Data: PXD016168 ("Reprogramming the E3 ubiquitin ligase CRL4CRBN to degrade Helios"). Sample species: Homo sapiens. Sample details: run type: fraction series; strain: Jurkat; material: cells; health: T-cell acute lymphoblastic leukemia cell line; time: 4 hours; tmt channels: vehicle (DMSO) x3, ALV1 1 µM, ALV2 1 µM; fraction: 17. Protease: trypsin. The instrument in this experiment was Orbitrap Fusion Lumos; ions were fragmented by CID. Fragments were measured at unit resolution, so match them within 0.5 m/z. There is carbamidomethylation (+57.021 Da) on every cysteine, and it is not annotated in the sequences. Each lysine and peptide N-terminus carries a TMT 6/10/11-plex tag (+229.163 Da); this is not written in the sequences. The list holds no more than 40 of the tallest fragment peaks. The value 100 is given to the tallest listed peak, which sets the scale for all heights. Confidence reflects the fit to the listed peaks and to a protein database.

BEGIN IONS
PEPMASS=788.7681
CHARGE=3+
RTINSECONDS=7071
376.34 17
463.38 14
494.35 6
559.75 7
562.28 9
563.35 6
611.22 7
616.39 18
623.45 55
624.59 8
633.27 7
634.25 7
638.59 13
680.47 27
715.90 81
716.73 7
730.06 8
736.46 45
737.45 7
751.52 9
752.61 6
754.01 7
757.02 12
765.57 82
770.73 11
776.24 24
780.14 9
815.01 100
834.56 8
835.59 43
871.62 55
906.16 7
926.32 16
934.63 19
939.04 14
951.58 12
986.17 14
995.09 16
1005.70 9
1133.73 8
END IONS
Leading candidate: AHVSPHEMLQAVVLCSK (99%)
Modifications: only the fixed ones; Chemical formula: C98[13C]8H176N26[15N]2O28S2; Monoisotopic mass: 2363.2859 Da; Error: -1.5 ppm; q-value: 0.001; Neutral mass: 2363.282 Da; Order not shown by the fragments: A1-H6, E7-M8
Peak identities: 376.34 is y1, 463.38 is y2, 559.75 is b8^2+, 616.39 is b9^2+, 623.45 is y3, 624.59 is y3 isotope, 680.47 is b10^2+ or y10-H2O^2+, 715.90 is b11^2+, 736.46 is y4, 737.45 is y4 isotope, 754.01 is y11^2+, 765.57 is b12^2+, 815.01 is b13^2+, 835.59 is y5, 934.63 is y6, 951.58 is b15^2+, 986.17 is b16-H2O^2+, 995.09 is b16^2+, 1005.70 is y7, 1133.73 is y8